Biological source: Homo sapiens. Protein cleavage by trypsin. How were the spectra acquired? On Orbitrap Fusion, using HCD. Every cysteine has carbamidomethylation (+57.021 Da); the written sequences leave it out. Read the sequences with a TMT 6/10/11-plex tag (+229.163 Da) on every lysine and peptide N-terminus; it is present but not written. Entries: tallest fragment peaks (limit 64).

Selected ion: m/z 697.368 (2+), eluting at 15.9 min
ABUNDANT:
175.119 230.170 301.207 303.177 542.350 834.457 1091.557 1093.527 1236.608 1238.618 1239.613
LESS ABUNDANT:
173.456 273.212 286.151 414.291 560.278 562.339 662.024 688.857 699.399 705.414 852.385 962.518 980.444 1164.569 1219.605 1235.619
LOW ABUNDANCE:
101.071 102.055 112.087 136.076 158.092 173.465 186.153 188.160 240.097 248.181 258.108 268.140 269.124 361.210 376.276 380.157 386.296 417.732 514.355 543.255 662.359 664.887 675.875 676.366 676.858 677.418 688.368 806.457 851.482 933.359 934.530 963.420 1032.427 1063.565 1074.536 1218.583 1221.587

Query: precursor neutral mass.
1392.721 Da. Working: subtract the proton mass 1.00728 from the m/z, then multiply by 2.

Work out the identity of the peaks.
175.119 y_1+ +R | 303.177 y_2+ +Q | 560.278 y_4+ +QE | 852.385 y_6+ +YE | 980.444 y_7+ +Q | 1093.527 y_8+ +L | 301.207 b_1+ +A | 414.291 b_2+ +L | 542.350 b_3+ +Q | 705.414 b_4+ +Y | 834.457 b_5+ +E | 962.518 b_6+ +Q | 1091.557 b_7+ +E | 1219.605 b_8+ +Q | 158.092 y_1-NH3+ | 286.151 y_2-NH3+ | 543.255 y_4-NH3+ | 963.420 y_7-NH3+ | 1074.536 b_7-NH3+ | 273.212 a_1+ | 386.296 a_2+ | 514.355 a_3+ | 677.418 a_4+ | 806.457 a_5+ | 1063.565 a_7+ | 688.368 prec-H2O++ | 688.857 prec-NH3++ | 240.097 int. EQ-H2O | 258.108 int. EQ | 101.071 imm Q | 102.055 imm E | 112.087 imm R-NH3 | 136.076 imm Y | 230.170 whole tag

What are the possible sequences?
{"ALQYEQEQR": "99%"}

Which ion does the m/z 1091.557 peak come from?
Peak m/z 1091.557 -> b_7+: the first 7 residues (ALQYEQE), charge 1+.

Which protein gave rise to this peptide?
Oxysterol-binding protein 2 (OSBP2, Q969R2), residues 388 to 396.